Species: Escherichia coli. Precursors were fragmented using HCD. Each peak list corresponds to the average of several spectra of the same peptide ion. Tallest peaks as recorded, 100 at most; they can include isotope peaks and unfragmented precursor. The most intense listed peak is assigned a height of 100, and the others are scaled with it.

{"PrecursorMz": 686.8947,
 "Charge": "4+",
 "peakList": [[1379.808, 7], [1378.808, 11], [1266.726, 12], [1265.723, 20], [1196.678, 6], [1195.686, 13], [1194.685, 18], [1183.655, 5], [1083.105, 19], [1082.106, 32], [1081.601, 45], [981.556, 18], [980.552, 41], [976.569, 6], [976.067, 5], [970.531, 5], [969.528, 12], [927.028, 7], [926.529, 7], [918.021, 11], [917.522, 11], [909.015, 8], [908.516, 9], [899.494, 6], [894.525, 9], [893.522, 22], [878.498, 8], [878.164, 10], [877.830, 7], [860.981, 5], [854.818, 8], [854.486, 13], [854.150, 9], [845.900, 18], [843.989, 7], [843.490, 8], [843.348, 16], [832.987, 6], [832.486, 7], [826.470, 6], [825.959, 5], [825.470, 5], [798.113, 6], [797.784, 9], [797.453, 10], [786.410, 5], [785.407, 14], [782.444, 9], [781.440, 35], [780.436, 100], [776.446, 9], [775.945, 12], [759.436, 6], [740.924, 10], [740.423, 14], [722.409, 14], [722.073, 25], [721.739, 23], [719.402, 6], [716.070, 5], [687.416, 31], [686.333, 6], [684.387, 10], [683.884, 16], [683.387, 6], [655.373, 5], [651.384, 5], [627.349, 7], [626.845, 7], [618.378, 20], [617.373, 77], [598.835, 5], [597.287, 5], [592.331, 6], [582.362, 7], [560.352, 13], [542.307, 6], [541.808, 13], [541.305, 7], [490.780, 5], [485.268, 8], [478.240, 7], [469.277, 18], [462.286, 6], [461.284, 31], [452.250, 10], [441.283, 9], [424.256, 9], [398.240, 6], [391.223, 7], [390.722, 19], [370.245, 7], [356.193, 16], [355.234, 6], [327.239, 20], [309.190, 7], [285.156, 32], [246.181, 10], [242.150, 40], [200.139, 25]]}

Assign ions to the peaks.
780.436: y7
617.373: y6
1081.601: y10
980.552: y9
242.150: b3
781.440: y7 13C
285.156: int. GIN
461.284: y4
722.073: y20 3+ 13C
721.739: y20 3+
893.522: y8
327.239: a4
1265.723: y12
618.378: y6 13C
390.722: y7 2+
1194.685: y11
981.556: y9 13C
469.277: b5
683.884: b13 2+
356.193: int. AGIN
740.423: b14 2+
722.409: y20 3+ 13C2
854.486: y24 3+ 13C
560.352: y5
1195.686: y11 13C
775.945: b15 2+
1266.726: y12 13C
917.522: b18-H2O 2+
1378.808: y13
918.021: b18-H2O 2+ 13C
878.164: y25 3+ 13C
797.453: y22 3+
740.924: b14 2+ 13C
452.250: b5-NH3
684.387: b13 2+ 13C
797.784: y22 3+ 13C
776.446: b15 2+ 13C
854.150: y24 3+
894.525: y8 13C
782.444: y7 13C2
441.283: a5
854.818: y24 3+ 13C2
878.498: y25 3+ 13C2
843.490: y16 2+
582.362: b6
309.190: y6 2+
877.830: y25 3+
926.529: b18 2+
832.486: b16 2+
1379.808: y13 13C
843.989: y16 2+ 13C
541.305: y10 2+
478.240: int. PDHK
927.028: b18 2+ 13C
391.223: y7 2+ 13C
686.333: int. PDHKHA
759.436: y21 3+
398.240: int. GINI
355.234: b4
798.113: y22 3+ 13C2
1196.678: y11 13C2
976.569: y18 2+ 13C
462.286: y4 13C
832.987: b16 2+ 13C
976.067: y18 2+
490.780: y9 2+
598.835: b11 2+

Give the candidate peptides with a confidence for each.
IAGINIPDHKHAVIALTSIYGVGKTR (firm)